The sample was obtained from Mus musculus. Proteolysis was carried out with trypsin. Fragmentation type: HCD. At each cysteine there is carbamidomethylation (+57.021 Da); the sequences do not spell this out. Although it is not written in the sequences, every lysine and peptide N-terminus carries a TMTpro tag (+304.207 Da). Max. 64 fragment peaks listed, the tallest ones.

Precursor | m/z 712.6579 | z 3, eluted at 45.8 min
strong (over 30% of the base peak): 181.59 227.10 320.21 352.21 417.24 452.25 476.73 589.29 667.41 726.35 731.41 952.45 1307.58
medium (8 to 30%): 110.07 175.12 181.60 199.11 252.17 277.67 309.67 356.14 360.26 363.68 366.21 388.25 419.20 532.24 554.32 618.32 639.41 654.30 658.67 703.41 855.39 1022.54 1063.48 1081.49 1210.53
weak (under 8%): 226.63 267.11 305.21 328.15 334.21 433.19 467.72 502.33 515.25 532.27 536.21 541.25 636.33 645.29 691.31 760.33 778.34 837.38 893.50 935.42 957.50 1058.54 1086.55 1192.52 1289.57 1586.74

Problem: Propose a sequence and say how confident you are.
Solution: M[Oxidation]PS[Phospho]IPEEPEHGDLER
Certainty: secure, 99%

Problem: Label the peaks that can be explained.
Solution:
* 952.45 = y(8)
* 452.25 = b(1)
* 1307.58 = y(11)
* 589.29 = y(5)
* 726.35 = y(6)
* 731.41 = b(4)-H3PO4
* 227.10 = internal PE
* 417.24 = y(3)
* 476.73 = y(8)++
* 363.68 = y(6)++
* 532.24 = y(9)-H2O++
* 618.32 = b(3)-H3PO4
* 654.30 = y(11)++
* 356.14 = internal PEE
* 199.11 = internal PE-CO
* 1081.49 = y(9)
* 1210.53 = y(10)
* 175.12 = y(1)
* 855.39 = y(7)
* 1063.48 = y(9)-H2O
* 110.07 = immonium H
* 419.20 = y(7)-H2O++
* 305.21 = whole tag
* 532.27 = y(4)
* 645.29 = y(11)-H2O++
* 1586.74 = y(14)-H3PO4
* 467.72 = y(8)-H2O++
* 1192.52 = y(10)-H2O
* 536.21 = internal PEHGD
* 1289.57 = y(11)-H2O
* 1086.55 = b(7)-H3PO4
* 837.38 = y(7)-H2O
* 515.25 = y(4)-NH3
* 935.42 = y(8)-NH3
* 957.50 = b(6)-H3PO4
* 541.25 = y(9)++
* 267.11 = internal EH